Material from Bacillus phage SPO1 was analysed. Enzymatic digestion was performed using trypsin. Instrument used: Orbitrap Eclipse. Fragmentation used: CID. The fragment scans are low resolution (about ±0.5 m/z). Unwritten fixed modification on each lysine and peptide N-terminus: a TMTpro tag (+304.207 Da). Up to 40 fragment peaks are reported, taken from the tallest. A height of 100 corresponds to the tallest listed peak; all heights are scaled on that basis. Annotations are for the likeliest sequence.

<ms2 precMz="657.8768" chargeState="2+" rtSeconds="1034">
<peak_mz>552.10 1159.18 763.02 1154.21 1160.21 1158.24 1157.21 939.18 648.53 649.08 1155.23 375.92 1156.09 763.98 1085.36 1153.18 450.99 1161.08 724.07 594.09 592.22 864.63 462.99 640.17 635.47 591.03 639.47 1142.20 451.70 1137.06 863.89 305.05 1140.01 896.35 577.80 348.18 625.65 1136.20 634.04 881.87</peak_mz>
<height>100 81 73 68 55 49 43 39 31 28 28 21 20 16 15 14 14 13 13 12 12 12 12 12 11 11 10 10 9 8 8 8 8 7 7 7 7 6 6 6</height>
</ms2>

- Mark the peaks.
  - y1 +K, 450.99
- y2 +T, 552.10
- y4 +GD, 724.07
- y6 +SQ, 939.18
- b1 +A, 375.92
- b2 +S, 462.99
- b3 +Q, 591.03
- b5 +GD, 763.02
- p-H2O++, 648.53
- b5 M+1, 763.98

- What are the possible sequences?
  ASQGDTK
Confidence in the match: 99%

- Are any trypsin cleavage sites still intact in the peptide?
  None present.

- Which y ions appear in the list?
  y1, y2, y4 and y6.

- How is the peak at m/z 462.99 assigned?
  The peak at m/z 462.99 is assigned to b2, which represents the first 2 residues (AS), charge 1+.